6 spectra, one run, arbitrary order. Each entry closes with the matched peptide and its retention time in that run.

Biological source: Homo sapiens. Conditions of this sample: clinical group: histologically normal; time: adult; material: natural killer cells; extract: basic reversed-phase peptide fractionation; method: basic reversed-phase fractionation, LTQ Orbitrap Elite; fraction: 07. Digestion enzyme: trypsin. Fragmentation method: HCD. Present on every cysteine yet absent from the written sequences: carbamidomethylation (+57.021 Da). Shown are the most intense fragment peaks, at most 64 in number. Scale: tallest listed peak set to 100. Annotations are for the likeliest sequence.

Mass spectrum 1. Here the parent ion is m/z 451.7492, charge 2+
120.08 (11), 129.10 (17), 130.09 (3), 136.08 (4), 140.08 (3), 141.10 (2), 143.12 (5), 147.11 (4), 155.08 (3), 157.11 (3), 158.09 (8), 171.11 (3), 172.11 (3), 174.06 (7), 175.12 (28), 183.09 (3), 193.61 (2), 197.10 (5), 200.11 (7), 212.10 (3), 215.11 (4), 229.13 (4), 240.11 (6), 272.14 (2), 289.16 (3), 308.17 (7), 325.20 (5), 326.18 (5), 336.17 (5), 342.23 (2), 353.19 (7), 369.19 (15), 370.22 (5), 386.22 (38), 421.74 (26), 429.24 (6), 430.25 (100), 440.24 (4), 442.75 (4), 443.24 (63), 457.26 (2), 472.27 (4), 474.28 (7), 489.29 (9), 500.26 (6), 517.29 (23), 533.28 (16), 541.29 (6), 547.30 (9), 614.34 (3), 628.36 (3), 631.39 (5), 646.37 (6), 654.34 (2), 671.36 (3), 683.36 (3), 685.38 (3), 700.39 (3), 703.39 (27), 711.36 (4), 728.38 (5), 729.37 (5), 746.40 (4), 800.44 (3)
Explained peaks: y1+ 175.12 | y3+ 289.16 | y4+ 386.22 | y4++ 193.61 | y5+ 533.28 | y6+ 646.37 | y7+ 703.39 | b1+ 200.11 | b3+ 370.22 | b4+ 517.29 | b5+ 614.34 | b6+ 671.36 | b7+ 728.38 | y1-H2O+ 157.11 | y1-NH3+ 158.09 | y2-NH3+ 215.11 | y3-NH3+ 272.14 | y4-NH3+ 369.19 | b2-NH3+ 240.11 | b3-NH3+ 353.19 | b4-NH3+ 500.26 | b6-NH3+ 654.34 | b7-NH3+ 711.36 | a3+ 342.23 | a4+ 489.29 | a7+ 700.39 | parent-H2O++ 442.75 | parent-NH3++ 443.24 | int(GL-CO) 143.12 | int(PG) 155.08 | int(GL) 171.11 | int(PGG) 212.10 | imm(F) 120.08
Peptide: (+43.01)-RGLFPGGR
Est. probability: 0.90
RT (min): 31.5

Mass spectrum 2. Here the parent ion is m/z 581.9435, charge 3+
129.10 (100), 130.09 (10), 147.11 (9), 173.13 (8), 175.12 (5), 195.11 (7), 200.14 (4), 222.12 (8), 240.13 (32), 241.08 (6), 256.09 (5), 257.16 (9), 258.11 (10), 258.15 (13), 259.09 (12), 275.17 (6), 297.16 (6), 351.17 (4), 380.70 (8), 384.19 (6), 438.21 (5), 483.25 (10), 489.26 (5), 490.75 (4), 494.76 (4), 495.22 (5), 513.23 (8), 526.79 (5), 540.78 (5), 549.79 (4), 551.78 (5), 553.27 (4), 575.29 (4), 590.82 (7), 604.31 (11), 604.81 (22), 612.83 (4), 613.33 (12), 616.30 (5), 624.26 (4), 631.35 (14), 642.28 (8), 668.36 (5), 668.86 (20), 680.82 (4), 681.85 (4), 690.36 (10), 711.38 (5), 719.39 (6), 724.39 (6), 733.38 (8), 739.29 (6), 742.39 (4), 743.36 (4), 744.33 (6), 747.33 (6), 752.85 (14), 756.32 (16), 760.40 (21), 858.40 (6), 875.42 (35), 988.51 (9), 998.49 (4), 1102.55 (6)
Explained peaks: y1+ 147.11 | y2+ 275.17 | y5+ 631.35 | y6+ 760.40 | y6++ 380.70 | y7+ 875.42 | y7++ 438.21 | y8+ 988.51 | y8++ 494.76 | y9+ 1102.55 | y9++ 551.78 | y10++ 616.30 | y11++ 680.82 | y13++ 752.85 | b2+ 240.13 | b3+ 297.16 | b4+ 384.19 | b5+ 513.23 | b6+ 642.28 | b7+ 756.32 | y1-H2O+ 129.10 | y1-NH3+ 130.09 | y2-H2O+ 257.16 | y2-NH3+ 258.15 | y6-H2O+ 742.39 | y6-NH3+ 743.36 | y7-NH3+ 858.40 | y13-NH3++ 744.33 | b2-H2O+ 222.12 | b5-H2O+ 495.22 | b6-H2O+ 624.26 | b7-NH3+ 739.29 | int(EE-H2O) 241.08 | int(EQ) 258.11 | int(EE) 259.09
Peptide: (-17.03)-QKGSEENLDEAREQK
Est. probability: 0.99
RT (min): 18.0

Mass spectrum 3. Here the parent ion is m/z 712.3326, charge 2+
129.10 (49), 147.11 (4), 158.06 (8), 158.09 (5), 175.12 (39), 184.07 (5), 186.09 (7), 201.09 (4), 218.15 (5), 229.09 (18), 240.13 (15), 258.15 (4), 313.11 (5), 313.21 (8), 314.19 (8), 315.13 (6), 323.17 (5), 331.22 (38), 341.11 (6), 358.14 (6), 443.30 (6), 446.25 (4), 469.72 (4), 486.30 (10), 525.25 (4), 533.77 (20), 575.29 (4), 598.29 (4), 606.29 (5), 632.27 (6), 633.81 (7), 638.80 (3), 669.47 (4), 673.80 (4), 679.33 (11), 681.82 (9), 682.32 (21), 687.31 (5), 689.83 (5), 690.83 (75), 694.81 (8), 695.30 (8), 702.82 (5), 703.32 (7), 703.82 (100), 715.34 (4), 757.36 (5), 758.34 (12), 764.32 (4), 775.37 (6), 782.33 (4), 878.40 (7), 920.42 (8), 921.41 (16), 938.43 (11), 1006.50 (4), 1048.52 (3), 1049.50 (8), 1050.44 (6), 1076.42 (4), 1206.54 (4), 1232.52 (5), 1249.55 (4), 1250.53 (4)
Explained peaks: y1+ 175.12 | y2+ 331.22 | y3+ 446.25 | y4+ 575.29 | y6+ 775.37 | y7+ 938.43 | y7++ 469.72 | y8++ 533.77 | y9++ 598.29 | y10++ 633.81 | b1+ 158.06 | b2+ 229.09 | b3+ 358.14 | b10+ 1249.55 | y1-NH3+ 158.09 | y2-H2O+ 313.21 | y2-NH3+ 314.19 | y5-NH3+ 687.31 | y6-H2O+ 757.36 | y6-NH3+ 758.34 | y7-H2O+ 920.42 | y7-NH3+ 921.41 | y8-H2O+ 1048.52 | y8-NH3+ 1049.50 | y8-NH3++ 525.25 | b3-NH3+ 341.11 | b5-NH3+ 632.27 | b9-NH3+ 1076.42 | b10-NH3+ 1232.52 | parent-NH3++ 703.82 | int(AE) 201.09 | int(EK-H2O) 240.13 | int(EK) 258.15
Peptide: (+43.01)-NAEKYAEEDRR
Est. probability: 0.99
RT (min): 19.2

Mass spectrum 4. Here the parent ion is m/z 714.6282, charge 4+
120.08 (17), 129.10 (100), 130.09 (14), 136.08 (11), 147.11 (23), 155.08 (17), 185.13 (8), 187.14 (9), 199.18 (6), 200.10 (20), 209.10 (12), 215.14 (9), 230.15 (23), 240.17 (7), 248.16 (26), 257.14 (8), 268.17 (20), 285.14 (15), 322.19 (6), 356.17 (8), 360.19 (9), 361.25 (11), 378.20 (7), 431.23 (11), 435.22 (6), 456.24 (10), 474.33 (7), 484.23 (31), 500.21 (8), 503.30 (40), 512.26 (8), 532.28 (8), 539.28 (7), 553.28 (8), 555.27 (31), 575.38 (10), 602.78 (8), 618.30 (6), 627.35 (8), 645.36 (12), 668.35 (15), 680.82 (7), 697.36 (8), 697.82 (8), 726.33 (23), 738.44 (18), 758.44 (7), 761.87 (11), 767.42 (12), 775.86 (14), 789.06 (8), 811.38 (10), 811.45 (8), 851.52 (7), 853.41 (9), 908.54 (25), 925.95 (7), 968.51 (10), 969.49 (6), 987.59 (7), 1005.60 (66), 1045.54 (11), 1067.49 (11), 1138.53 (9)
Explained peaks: y1+ 147.11 | y2+ 248.16 | y3+ 361.25 | y4+ 474.33 | y5+ 575.38 | y6+ 738.44 | y7+ 851.52 | y8+ 908.54 | y9+ 1005.60 | y9++ 503.30 | y15++ 811.45 | b2+ 200.10 | b4+ 484.23 | b5+ 555.27 | b6+ 668.35 | b7+ 767.42 | b9++ 456.24 | b11++ 553.28 | b13++ 697.82 | b14++ 726.33 | b15++ 775.86 | b16++ 811.38 | b18++ 925.95 | y1-H2O+ 129.10 | y1-NH3+ 130.09 | y2-H2O+ 230.15 | y9-H2O+ 987.59 | int(PG) 155.08 | int(AI) 185.13 | int(TL-CO) 187.14 | int(HA) 209.10 | int(TL) 215.14 | int(FH-CO) 257.14 | int(PGI) 268.17 | int(FH) 285.14 | int(HAI) 322.19 | int(FHA) 356.17 | int(IYT-H2O) 360.19 | int(IYT) 378.20 | int(PGIY) 431.23 | int(GIYT) 435.22 | int(PGIYT) 532.28 | int(PGIYTL) 645.36 | imm(F) 120.08 | imm(Y) 136.08
Peptide: (+43.01)-GVFHAIVSGGHECGVATKPGIYTLLTK
Est. probability: 0.99
RT (min): 67.3

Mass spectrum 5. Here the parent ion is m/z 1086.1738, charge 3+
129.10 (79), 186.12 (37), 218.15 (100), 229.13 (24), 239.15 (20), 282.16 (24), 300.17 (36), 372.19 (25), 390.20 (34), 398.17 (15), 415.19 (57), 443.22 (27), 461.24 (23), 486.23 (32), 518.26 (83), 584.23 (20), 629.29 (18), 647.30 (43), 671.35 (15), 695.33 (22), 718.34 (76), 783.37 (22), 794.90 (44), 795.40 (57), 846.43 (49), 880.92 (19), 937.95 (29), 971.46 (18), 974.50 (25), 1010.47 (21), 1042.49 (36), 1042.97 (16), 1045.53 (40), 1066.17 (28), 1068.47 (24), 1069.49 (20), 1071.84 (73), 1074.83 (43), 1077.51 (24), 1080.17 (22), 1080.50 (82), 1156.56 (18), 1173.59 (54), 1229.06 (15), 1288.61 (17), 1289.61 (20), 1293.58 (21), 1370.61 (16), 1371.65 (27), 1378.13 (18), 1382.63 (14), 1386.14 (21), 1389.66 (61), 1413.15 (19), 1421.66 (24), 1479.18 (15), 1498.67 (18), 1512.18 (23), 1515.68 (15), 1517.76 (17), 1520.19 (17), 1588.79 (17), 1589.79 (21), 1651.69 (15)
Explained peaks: y2+ 218.15 | y4+ 390.20 | y5+ 461.24 | y6+ 518.26 | y7+ 647.30 | y8+ 718.34 | y9+ 846.43 | y10+ 974.50 | y11+ 1045.53 | y12+ 1173.59 | y13+ 1288.61 | y14+ 1389.66 | y14++ 695.33 | y15+ 1517.76 | y16+ 1588.79 | y16++ 794.90 | y18++ 880.92 | y19++ 937.95 | y25++ 1229.06 | y26++ 1293.58 | y28++ 1386.14 | y29++ 1421.66 | y30++ 1479.18 | b2+ 229.13 | b3+ 300.17 | b4+ 415.19 | b5+ 486.23 | b7+ 671.35 | b10+ 971.46 | b14+ 1382.63 | b31++ 1520.19 | y1-H2O+ 129.10 | y4-H2O+ 372.19 | y5-H2O+ 443.22 | y7-H2O+ 629.29 | y12-NH3+ 1156.56 | y14-H2O+ 1371.65 | y22-H2O++ 1077.51 | y29-NH3++ 1413.15 | b3-H2O+ 282.16 | b4-NH3+ 398.17 | b8-NH3+ 783.37 | b11-NH3+ 1068.47 | b17-NH3+ 1651.69 | parent-H2O+++ 1080.17 | parent-NH3+++ 1080.50 | int(GK) 186.12 | int(PAENGD) 584.23 | y16++ 13C 795.40 | y13+ 13C 1289.61 | y16+ 13C 1589.79
Peptide: (+43.01)-GKADAGKEGNNPAENGDAKTDQAQKAEGAGDAK
Est. probability: 0.95
RT (min): 15.8

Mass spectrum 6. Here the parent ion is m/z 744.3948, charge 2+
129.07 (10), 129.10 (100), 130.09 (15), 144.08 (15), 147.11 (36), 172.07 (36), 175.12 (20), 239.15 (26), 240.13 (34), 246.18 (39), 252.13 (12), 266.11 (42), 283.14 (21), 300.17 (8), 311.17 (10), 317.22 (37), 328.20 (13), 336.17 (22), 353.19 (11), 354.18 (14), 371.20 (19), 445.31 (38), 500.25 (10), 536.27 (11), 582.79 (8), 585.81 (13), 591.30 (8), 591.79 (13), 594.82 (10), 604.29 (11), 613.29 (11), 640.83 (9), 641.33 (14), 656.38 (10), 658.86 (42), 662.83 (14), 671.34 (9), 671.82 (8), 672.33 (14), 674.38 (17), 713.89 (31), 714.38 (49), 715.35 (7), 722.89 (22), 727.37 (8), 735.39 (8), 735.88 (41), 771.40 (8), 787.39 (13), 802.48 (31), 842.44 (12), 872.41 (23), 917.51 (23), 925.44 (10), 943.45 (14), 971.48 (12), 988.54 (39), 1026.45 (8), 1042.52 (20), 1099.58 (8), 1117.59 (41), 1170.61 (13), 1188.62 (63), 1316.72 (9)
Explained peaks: y1+ 147.11 | y2+ 246.18 | y3+ 317.22 | y4+ 445.31 | y6+ 674.38 | y7+ 802.48 | y8+ 917.51 | y9+ 988.54 | y10+ 1117.59 | y11+ 1188.62 | y11++ 594.82 | y12+ 1316.72 | y12++ 658.86 | b1+ 172.07 | b2+ 300.17 | b3+ 371.20 | b4+ 500.25 | b12++ 671.34 | y1-H2O+ 129.10 | y1-NH3+ 130.09 | y6-H2O+ 656.38 | y10-H2O+ 1099.58 | y11-H2O+ 1170.61 | y11-H2O++ 585.81 | b2-NH3+ 283.14 | b3-H2O+ 353.19 | b3-NH3+ 354.18 | b9-NH3+ 1026.45 | b11-NH3++ 613.29 | b12-NH3++ 662.83 | a1+ 144.08 | parent-H2O++ 735.39 | parent-NH3++ 735.88
Peptide: (+43.01)-QKAEADKNDKAVK
Est. probability: 0.99
RT (min): 8.0